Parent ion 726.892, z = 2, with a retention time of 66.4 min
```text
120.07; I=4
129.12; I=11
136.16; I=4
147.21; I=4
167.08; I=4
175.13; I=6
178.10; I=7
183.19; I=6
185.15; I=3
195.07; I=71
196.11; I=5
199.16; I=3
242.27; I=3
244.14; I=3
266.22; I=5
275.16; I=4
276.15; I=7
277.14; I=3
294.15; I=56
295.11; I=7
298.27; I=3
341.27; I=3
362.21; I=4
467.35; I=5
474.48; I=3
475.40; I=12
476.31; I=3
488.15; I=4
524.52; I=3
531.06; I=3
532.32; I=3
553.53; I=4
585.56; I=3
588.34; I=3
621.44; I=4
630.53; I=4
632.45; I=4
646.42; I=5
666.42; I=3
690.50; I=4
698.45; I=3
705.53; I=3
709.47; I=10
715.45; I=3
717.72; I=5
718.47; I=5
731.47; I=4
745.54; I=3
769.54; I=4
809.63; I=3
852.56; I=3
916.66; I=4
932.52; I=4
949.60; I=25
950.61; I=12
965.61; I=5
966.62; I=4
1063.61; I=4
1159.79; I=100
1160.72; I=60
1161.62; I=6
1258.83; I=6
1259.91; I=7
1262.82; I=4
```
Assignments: 175.13: y(1)+ +R | 666.42: y(6)+ | 852.56: y(7)+ +W | 949.60: y(8)+ +P | 475.40: y(8)++ | 1159.79: y(10)+ +PI | 1258.83: y(11)+ +V | 698.45: y(12)++ +H | 195.07: b(2)+ +GH | 294.15: b(3)+ +V | 932.52: y(8)-NH3+ | 276.15: b(3)-H2O+ | 769.54: b(7)-H2O+ | 167.08: a(2)+ | 266.22: a(3)+ | 120.07: imm(F) | 950.61: y(8)+ M+1 | 1160.72: y(10)+ M+1
Match: GHVPIPWATATFR 99%
Explained intensity: 66% | Bonds covered: 7 of 12 | Protein match: Transmembrane protein (TGME49_308970, A0A125YT37) | Position in protein: 150-162 | Taxon: Toxoplasma gondii | Residues the ladder does not order: P4-I5, A8-F12

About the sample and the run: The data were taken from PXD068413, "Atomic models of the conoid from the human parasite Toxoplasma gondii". Organism of origin: Toxoplasma gondii. Proteolysis was carried out with trypsin. Instrument for these spectra: Orbitrap Eclipse. Fragment tolerance: 0.5 m/z.